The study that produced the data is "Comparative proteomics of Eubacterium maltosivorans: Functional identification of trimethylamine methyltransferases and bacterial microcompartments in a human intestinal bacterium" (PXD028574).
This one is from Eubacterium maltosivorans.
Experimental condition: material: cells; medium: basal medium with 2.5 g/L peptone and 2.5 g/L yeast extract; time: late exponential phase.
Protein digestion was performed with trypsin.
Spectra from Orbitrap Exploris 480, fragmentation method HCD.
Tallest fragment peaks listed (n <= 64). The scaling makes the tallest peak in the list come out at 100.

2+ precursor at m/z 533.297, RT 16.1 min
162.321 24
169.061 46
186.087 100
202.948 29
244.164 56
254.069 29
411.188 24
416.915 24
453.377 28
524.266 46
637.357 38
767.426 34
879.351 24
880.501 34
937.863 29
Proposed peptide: GQLMAHALPK [very likely]
Formula: C47H80N14O12S | Backbone bonds with an ion: 3 of 9 | Protein's organism: Eubacterium maltosivorans | Order taken from the database: G1-Q2, M4-L8, P9-K10
What each peak is: 169.061 b2-NH3, 186.087 b2, 244.164 y2, 767.426 y7, 880.501 y8